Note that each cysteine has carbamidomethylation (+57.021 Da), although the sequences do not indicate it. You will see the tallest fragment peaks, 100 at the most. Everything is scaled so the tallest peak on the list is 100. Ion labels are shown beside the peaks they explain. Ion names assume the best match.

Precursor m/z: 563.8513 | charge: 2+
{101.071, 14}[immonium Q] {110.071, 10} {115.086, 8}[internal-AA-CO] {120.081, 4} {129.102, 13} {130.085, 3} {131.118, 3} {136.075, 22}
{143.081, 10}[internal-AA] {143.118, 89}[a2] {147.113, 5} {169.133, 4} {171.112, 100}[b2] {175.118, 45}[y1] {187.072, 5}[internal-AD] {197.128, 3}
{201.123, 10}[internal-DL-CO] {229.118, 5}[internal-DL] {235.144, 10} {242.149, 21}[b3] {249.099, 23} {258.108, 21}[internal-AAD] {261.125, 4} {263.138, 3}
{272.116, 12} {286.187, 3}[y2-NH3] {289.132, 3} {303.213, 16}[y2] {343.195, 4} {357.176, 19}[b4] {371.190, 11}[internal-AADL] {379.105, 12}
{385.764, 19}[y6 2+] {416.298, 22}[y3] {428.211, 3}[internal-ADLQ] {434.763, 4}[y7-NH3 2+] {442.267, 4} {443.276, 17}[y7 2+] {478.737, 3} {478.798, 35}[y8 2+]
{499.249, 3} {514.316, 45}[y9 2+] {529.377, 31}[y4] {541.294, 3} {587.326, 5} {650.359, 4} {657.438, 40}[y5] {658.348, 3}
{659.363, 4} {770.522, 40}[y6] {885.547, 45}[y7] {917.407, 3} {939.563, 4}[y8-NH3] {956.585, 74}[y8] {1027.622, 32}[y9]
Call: VAADLQILKR
Confidence: 99%
Molecular formula: C50H91N15O14
Theoretical neutral mass: 1125.6870 Da
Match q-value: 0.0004
Observed mass: 1125.688 Da
Residues the ladder does not order: none

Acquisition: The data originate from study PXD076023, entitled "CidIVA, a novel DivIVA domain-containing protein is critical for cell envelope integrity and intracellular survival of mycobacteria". Protease used: trypsin. Note that the data were acquired on orbitrap with HCD fragmentation.